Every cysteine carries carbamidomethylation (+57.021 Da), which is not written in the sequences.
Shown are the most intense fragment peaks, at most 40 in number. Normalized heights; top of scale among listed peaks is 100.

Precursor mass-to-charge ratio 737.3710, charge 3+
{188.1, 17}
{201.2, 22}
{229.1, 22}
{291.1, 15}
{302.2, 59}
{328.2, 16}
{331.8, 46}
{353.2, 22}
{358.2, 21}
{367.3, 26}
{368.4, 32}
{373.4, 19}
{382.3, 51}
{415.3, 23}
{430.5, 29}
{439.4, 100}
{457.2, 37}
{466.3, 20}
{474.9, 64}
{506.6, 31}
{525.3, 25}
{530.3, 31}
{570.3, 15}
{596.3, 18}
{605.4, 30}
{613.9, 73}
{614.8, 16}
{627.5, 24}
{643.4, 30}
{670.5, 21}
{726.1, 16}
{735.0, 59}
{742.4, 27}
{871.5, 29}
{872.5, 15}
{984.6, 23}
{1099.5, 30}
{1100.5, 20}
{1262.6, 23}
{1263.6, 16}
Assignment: NTHATTHNAYDLEVIDIFK[+8.0142]
Match confidence: 0.99
PTMs: a heavy SILAC label on K19 | Chemical formula: C92[13C]6H148N24[15N]2O32 | Calculated monoisotopic mass: 2209.0895 Da | Precursor mass error: +0.8 ppm | Bond coverage: 14 of 18 | Protein match: Poly [ADP-ribose] polymerase 1 (PARP1, P09874) | Position in protein: 820-838 | Protein's organism: Homo sapiens | Observed mass: 2209.091 Da
Assigned peaks: 439.4 is b8^2 | 613.9 is b11^2 | 474.9 is b9^2 | 735.0 is b13^2 | 302.2 is y2 | 382.3 is b7^2 | 530.3 is y4 | 643.4 is y5 | 1099.5 is y9 | 871.5 is y7 | 742.4 is y6 | 525.3 is b5 | 415.3 is y3 | 1262.6 is y10 | 984.6 is y8 | 353.2 is b3 | 670.5 is b12^2 | 1100.5 is y9+i | 596.3 is y15^3 | 188.1 is a2 | 1263.6 is y10+i | 872.5 is y7+i

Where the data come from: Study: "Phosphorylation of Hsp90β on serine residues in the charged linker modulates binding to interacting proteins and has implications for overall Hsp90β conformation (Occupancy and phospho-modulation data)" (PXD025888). Species: Homo sapiens. Mass spectrometer: Orbitrap Fusion. The fragment scans are low resolution (about ±0.5 m/z).